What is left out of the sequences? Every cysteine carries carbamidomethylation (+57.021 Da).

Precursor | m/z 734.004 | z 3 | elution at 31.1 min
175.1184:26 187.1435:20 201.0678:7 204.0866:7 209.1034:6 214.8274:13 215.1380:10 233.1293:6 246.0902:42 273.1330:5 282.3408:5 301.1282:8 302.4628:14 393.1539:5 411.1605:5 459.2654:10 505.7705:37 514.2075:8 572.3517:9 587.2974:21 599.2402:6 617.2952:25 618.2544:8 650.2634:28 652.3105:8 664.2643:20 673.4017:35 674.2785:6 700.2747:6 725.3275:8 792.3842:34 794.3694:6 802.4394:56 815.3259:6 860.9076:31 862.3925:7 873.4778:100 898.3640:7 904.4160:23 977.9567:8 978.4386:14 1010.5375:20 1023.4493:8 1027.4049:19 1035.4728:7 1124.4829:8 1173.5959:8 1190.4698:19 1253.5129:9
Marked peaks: 175.12 = y1; 459.27 = y4; 572.35 = y5; 673.40 = y6; 802.44 = y7; 873.48 = y8; 1010.54 = y9; 505.77 = y9++; 1173.60 = y10; 587.30 = y10++; 792.38 = y14++; 860.91 = y15++; 904.42 = y16++; 977.96 = y17++; 652.31 = y17+++; 246.09 = b2; 393.15 = b3; 674.28 = b6; 898.36 = b8; 1027.40 = b9; 514.21 = b9++; 1190.47 = b10; 664.26 = b11++; 599.24 = b5-H2O; 187.14 = int. TI-CO; 209.10 = int. HA; 215.14 = int. TI; 273.13 = int. YH-CO; 301.13 = int. YH; 411.16 = int. GSHE
Proposed peptide: MNFSHGSHEYHAETIANVR
How sure: very strong
PTMs: none; Chemical formula: C94H138N30O30S; Cleavages seen: 14 of 18; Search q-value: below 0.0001; Residues the ladder does not order: M1-N2, S7-H8, A16-V18

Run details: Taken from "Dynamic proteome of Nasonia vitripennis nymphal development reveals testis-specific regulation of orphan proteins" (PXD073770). Origin (species): Nasonia vitripennis. Digestion: trypsin. Instrument used: Q Exactive HF.